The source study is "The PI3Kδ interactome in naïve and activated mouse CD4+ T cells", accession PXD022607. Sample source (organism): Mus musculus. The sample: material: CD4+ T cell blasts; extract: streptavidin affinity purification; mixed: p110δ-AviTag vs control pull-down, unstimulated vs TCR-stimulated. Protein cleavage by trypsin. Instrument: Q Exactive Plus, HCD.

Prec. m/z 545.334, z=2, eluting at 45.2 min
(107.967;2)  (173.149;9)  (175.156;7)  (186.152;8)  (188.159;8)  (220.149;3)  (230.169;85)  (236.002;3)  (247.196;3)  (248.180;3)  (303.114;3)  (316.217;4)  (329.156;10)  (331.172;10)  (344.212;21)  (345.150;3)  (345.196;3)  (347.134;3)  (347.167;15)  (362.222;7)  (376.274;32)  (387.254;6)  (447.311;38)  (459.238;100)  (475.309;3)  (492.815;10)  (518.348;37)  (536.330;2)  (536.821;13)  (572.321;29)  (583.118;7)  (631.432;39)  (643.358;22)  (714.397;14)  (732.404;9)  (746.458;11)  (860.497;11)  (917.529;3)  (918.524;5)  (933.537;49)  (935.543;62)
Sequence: [Acetyl]-M[Oxidation]LRLAAK[TMT6plex]
P(correct): 95%
Alternatives: -
Chemical formula: C45[13C]4H89N12[15N]O12S
Theoretical neutral mass: 1088.6579 Da
Matched intensity: 58%
Bond coverage: 4 of 6
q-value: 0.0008
Source protein: RNA helicase Mov10l1 (Mov10l1, D3YWG8)
Position in protein: 1-7
Organism: Mus musculus
Precursor neutral mass: 1088.653 Da
Order taken from the database: M1-R3
Fragment assignments:
230.17 → cleaved tag
316.22 → y4++
376.27 → y1
447.31 → y2
459.24 → b3
518.35 → y3
536.33 → prec-H2O++
536.82 → prec-NH3++
572.32 → b4
631.43 → y4
643.36 → b5
714.40 → b6